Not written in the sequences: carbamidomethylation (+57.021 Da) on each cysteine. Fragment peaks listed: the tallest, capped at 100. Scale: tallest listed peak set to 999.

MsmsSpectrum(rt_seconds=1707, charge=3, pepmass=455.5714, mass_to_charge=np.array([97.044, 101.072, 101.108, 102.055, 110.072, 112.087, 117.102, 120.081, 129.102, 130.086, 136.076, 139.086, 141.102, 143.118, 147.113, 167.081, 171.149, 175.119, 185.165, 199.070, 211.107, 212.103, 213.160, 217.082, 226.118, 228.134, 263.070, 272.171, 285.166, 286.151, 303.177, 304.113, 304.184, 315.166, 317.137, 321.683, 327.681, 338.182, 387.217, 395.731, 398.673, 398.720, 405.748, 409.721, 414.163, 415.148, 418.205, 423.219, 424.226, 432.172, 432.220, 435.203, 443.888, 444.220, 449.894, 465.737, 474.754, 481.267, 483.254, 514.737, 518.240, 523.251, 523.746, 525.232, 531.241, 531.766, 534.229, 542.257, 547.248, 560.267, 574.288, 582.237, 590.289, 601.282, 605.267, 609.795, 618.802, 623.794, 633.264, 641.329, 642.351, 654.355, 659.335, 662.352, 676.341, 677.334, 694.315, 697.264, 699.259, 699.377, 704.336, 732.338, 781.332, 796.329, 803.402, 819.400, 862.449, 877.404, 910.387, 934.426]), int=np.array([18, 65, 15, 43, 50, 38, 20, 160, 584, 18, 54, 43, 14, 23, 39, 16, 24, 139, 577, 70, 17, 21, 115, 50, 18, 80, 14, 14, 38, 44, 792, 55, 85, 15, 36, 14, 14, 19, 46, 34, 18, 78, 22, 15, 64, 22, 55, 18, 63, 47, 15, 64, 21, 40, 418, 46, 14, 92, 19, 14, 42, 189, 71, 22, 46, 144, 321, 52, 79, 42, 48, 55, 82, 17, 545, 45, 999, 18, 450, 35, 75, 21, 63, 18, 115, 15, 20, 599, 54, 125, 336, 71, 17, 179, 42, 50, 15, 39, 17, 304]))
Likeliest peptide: KGIRESFEDQR
Confidence: 0.99
PTMs: none
Theoretical neutral mass: 1363.6844 Da
Cleavages seen: 8 of 10
Protein match: CWF19-like protein 2 (CWF19L2, Q2TBE0)
Species: Homo sapiens
Fragment annotation: y1 at 175.119, y2 at 303.177, y3 at 418.205, y4 at 547.248, y5 at 694.315, y7 at 910.387, y9 2+ at 590.289, y10 2+ at 618.802, b9 2+ at 531.766, y2-H2O at 285.166, y2-NH3 at 286.151, y8-NH3 2+ at 525.232, y10-H2O 2+ at 609.795, b3-H2O 2+ at 141.102, b6-NH3 at 654.355, b6-NH3 2+ at 327.681, b8-NH3 2+ at 465.737, b9-NH3 2+ at 523.251, a1 at 101.108, precursor-NH3 3+ at 449.894, immonium Q at 101.072, immonium E at 102.055, immonium R-NH3 at 112.087, immonium F at 120.081

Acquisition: The origin of the sample is Homo sapiens. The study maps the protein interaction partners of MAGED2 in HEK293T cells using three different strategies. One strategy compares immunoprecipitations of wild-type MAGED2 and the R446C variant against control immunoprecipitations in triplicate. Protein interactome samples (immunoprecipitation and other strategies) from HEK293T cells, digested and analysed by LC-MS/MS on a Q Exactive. Sample conditions: strain: HEK293T; material: cells. The peptides come from proteins digested with trypsin. Note that fragmentation was by HCD.